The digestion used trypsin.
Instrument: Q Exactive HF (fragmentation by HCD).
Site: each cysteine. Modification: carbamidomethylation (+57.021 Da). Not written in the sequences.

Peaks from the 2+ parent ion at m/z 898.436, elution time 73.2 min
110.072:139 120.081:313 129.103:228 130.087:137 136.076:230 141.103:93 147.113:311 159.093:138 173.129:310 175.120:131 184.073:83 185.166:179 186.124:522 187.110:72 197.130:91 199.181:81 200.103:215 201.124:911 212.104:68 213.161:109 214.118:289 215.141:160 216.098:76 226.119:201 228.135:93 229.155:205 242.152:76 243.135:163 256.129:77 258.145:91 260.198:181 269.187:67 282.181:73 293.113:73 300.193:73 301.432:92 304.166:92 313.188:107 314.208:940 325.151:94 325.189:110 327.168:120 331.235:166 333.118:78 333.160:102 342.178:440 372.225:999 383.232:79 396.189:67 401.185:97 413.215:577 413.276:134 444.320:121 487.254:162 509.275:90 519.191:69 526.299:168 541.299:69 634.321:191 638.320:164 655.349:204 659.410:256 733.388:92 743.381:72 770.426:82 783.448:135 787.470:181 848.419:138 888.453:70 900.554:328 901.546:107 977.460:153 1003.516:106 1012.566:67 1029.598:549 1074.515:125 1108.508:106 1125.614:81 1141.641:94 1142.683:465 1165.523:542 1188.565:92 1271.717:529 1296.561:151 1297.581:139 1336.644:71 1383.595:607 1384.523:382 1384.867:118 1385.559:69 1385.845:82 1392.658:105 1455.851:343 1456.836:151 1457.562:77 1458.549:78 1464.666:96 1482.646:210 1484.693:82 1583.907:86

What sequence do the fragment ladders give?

With a charge of 2+, the precursor at m/z 898.436 amounts to 1794.857 Da as a neutral molecule.

y series | from C-terminus | start H2O + H+ (19.018):
y1 147.113: +128.095 = K
y3 372.225: +225.112 = a gap, perhaps P + Q
y4 487.254: +115.029 = D
y5 634.321: +147.067 = F
y6 733.388: +99.067 = V
y7 848.419: +115.031 = D
y8 977.460: +129.041 = E
y9 1108.508: +131.048 = M
y10 1165.523: +57.015 = G
y11 1296.561: +131.038 = M
y12 1383.595: +87.034 = S
Remaining mass between the last y ion and MH+: 412.27 = a gap, left open

Beginning at a proton (1.007), read the b ions from the N-terminus:
b2 201.124: +200.117 = a gap, perhaps L/I + S, or T + V
b3 314.208: +113.084 = L/I
b4 413.276: +99.068 = V

So far the sequence reads [200.117 Da]LVSMGMEDVFD[225.112 Da]K, with masses in place of the unread parts. I and L are not distinguished.

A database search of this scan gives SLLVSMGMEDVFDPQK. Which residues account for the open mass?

- SL: calculated 200.116, observed 200.117
- PQ: calculated 225.111, observed 225.112
The peptide's calculated mass is 1794.853 Da.

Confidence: 0.99
Marked peaks:
* 147.11 = y(1)
* 372.23 = y(3)
* 487.25 = y(4)
* 634.32 = y(5)
* 733.39 = y(6)
* 848.42 = y(7)
* 977.46 = y(8)
* 1108.51 = y(9)
* 1165.52 = y(10)
* 1296.56 = y(11)
* 1383.60 = y(12)
* 201.12 = b(2)
* 314.21 = b(3)
* 413.28 = b(4)
* 129.10 = y(1)-H2O
* 130.09 = y(1)-NH3
* 258.15 = y(2)-NH3
* 1464.67 = y(13)-H2O
* 173.13 = a(2)
* 282.18 = int. LVS-H2O
* 300.19 = int. LVS
* 120.08 = imm F
Probably mixed in: NVQALEIELQSQLALK, 2+, precursor 899.01. Ions: b(2) 214.12, y(2) 260.20, y(3) 331.24, b(3) 342.18, b(4) 413.22, y(4) 444.32, b(5) 526.30, y(6) 659.41, y(7) 787.47, y(8) 900.55, y(9) 1029.60, y(10) 1142.68, y(11) 1271.72, y(13) 1455.85, y(14) 1583.91